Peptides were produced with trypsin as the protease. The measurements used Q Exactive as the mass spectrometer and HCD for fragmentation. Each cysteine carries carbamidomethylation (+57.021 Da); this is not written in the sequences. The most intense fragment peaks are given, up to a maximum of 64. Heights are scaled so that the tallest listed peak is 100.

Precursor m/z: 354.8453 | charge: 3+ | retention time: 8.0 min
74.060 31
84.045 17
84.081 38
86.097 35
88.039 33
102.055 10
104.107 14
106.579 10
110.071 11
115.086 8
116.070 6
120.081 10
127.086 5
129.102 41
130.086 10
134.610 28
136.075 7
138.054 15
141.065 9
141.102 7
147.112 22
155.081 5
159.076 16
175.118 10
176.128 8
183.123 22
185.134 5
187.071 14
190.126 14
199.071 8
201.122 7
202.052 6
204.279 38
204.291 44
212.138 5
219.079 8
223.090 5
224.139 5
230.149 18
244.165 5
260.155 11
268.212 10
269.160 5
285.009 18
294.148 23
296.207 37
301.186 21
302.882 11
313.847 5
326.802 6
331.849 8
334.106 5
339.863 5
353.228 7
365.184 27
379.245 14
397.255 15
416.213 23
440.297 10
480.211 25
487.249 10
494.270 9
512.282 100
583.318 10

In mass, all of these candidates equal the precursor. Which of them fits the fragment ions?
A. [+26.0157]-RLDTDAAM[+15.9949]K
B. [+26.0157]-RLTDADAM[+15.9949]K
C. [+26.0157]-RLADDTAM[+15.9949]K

It is B, [+26.0157]-RLTDADAM[+15.9949]K.

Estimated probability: 0.85
Labelled peaks:
147.112 y1 +K
74.060 y1++
294.148 y2 +M[+15.9949]
365.184 y3 +A
480.211 y4 +D
183.123 b1 +[+26.0157]-R
296.207 b2 +L
397.255 b3 +T
512.282 b4 +D
583.318 b5 +A
129.102 y1-H2O
130.086 y1-NH3
230.149 y2-CH4SO
301.186 y3-CH4SO
416.213 y4-CH4SO
487.249 y5-CH4SO
379.245 b3-H2O
190.126 b3-H2O++
494.270 b4-H2O
268.212 a2
334.106 int(DAM[+15.9949])
84.081 imm K-NH3
86.097 imm L/I
88.039 imm D